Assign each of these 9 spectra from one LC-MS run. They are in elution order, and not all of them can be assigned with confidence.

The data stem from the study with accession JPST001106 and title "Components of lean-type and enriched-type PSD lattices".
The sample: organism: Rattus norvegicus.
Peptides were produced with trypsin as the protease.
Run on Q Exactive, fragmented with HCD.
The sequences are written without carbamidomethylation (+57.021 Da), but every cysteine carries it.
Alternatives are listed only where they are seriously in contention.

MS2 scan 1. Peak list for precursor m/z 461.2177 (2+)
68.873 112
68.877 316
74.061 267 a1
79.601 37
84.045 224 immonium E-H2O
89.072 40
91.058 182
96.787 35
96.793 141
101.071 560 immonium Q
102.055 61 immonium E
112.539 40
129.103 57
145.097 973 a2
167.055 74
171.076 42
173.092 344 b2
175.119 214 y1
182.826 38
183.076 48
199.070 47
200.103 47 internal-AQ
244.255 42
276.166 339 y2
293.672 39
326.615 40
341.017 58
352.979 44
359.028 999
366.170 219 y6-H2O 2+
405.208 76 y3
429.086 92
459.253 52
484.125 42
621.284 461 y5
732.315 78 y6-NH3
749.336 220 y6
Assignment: TAQSEETR
How sure: 0.99
Chemical formula: C35H60N12O17; Calculated monoisotopic mass: 920.4199 Da; Mass error: +1.0 ppm; Share of listed intensity explained: 61%; Stretches of unproven order: T1-A2, S4-E5

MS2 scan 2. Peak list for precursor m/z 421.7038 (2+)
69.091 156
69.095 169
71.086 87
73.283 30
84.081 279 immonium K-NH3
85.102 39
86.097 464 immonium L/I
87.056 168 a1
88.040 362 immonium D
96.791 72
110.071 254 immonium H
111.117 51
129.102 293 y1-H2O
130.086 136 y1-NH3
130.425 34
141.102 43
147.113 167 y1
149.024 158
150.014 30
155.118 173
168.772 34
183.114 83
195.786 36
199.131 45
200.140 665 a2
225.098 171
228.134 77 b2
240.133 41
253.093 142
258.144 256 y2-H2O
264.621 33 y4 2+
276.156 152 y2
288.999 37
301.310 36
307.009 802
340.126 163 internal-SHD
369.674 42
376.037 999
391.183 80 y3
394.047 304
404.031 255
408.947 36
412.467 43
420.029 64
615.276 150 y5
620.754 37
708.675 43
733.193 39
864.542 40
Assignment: NLSHDEK
How sure: 0.98
Chemical formula: C34H55N11O14; Calculated monoisotopic mass: 841.3930 Da; Mass error: +0.1 ppm; Share of listed intensity explained: 46%; Stretches of unproven order: N1-L2

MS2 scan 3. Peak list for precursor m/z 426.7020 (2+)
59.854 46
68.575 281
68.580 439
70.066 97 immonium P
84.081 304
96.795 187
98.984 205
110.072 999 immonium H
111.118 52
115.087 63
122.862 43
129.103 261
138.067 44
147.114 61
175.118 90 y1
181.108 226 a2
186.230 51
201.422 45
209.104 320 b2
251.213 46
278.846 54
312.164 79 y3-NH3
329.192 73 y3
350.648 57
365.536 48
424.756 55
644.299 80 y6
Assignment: HAGEEPGR
How sure: 0.80
Next best: something unlisted (confidence 0.20)

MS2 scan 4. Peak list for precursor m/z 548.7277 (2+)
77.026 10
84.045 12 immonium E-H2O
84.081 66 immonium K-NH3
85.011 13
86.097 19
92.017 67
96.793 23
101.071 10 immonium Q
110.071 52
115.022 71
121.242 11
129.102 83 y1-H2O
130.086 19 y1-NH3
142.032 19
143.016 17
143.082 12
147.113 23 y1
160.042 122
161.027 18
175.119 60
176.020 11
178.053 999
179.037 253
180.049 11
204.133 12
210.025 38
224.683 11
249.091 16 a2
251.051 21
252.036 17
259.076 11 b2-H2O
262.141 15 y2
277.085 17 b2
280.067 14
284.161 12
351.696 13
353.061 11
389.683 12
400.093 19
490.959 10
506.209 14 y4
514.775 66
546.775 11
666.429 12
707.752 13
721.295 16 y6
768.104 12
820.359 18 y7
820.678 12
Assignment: M(+15.99)EVSQEDDK
How sure: 0.90
Chemical formula: C42H69N11O21S; Calculated monoisotopic mass: 1095.4390 Da; Mass error: +1.7 ppm; Share of listed intensity explained: 13%; Stretches of unproven order: M1-E2, S4-Q5, E6-D7

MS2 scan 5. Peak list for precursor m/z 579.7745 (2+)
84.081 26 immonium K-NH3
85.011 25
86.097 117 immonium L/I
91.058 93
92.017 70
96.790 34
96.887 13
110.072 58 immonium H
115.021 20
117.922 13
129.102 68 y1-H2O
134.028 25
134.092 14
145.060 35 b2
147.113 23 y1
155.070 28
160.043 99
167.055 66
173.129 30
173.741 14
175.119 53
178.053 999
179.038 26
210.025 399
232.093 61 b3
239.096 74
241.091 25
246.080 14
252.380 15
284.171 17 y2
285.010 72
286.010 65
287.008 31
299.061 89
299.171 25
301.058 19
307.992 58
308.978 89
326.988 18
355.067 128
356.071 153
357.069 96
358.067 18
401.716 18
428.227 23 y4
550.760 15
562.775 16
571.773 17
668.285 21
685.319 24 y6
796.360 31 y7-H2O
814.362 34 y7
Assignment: SGSIEQESGHK
How sure: 0.90
Chemical formula: C46H75N15O20; Calculated monoisotopic mass: 1157.5313 Da; Mass error: +2.7 ppm; Share of listed intensity explained: 14%; Stretches of unproven order: S1-G2, Q6-E7, S8-G9

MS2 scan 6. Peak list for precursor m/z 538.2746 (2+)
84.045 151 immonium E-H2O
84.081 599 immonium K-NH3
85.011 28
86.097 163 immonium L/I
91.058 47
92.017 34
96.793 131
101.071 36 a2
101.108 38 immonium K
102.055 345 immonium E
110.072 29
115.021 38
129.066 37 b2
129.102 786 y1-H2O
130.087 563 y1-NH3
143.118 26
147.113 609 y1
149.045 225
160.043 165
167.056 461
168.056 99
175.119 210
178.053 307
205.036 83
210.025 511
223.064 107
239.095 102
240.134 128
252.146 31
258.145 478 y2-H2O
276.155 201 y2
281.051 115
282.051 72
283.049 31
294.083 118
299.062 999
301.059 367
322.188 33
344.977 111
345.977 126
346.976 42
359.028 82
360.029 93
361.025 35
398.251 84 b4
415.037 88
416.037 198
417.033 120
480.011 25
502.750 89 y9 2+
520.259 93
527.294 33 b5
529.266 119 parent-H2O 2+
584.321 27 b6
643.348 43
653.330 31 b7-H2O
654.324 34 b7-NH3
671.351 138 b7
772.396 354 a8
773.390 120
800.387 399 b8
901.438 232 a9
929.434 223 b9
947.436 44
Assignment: AGLREGSEEK
How sure: 0.99
Chemical formula: C43H74N14O18; Calculated monoisotopic mass: 1074.5306 Da; Mass error: +3.8 ppm; Share of listed intensity explained: 50%; Stretches of unproven order: L3-R4

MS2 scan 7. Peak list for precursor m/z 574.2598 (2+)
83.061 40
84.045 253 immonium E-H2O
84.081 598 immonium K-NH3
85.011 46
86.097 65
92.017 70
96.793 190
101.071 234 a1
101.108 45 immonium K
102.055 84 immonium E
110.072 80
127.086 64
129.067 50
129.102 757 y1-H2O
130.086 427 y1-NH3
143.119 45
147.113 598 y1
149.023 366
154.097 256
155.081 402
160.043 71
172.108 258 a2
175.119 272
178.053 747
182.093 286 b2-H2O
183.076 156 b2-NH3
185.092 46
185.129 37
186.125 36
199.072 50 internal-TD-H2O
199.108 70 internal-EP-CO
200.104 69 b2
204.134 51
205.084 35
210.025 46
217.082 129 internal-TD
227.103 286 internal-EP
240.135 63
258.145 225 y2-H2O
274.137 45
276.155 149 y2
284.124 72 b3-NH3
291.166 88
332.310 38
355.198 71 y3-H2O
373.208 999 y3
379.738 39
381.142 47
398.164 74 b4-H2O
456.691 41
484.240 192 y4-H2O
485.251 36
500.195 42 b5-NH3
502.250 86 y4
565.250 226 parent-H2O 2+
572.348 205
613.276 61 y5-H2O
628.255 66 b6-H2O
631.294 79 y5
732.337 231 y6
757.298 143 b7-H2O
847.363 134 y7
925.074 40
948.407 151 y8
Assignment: QATDTEEPEK
How sure: 0.99
Chemical formula: C46H74N12O22; Calculated monoisotopic mass: 1146.5041 Da; Mass error: +0.9 ppm; Share of listed intensity explained: 67%; Stretches of unproven order: Q1-A2

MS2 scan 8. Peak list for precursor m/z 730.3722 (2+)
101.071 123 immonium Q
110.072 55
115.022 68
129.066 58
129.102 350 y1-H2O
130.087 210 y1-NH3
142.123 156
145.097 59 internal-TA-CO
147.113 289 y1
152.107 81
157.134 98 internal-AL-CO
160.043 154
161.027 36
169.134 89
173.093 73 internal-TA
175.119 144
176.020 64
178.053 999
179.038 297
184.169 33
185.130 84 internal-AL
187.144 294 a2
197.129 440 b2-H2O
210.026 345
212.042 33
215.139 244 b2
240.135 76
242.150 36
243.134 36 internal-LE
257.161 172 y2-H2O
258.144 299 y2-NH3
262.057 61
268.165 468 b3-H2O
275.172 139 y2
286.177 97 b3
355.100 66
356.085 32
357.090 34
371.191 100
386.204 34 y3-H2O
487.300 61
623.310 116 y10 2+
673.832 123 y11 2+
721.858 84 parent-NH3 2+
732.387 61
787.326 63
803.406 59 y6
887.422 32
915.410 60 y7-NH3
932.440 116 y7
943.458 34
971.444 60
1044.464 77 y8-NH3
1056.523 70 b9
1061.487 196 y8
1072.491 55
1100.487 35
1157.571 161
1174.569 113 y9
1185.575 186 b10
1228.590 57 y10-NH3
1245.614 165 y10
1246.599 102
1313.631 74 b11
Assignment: LTALEERENEQK
How sure: 0.99
Chemical formula: C60H102N18O24; Calculated monoisotopic mass: 1458.7314 Da; Mass error: -1.1 ppm; Share of listed intensity explained: 58%; Stretches of unproven order: R7-N9

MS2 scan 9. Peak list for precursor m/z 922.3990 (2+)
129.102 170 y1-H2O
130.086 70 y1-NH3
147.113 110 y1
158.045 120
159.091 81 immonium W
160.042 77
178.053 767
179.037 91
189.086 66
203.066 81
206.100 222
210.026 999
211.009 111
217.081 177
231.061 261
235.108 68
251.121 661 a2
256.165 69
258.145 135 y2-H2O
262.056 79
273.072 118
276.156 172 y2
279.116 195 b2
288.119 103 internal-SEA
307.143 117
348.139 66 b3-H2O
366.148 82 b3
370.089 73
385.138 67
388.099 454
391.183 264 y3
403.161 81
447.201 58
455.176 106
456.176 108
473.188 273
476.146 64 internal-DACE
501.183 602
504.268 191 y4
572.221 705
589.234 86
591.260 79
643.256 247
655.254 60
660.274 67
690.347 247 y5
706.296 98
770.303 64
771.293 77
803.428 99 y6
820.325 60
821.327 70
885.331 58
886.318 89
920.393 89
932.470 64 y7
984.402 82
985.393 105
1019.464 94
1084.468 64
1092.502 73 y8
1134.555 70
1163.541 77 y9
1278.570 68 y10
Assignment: MFSEADACELWIDEK
How sure: 0.99
Chemical formula: C80H118N18O28S2; Calculated monoisotopic mass: 1842.7804 Da; Mass error: +1.6 ppm; Share of listed intensity explained: 29%; Stretches of unproven order: M1-F2, E4-A5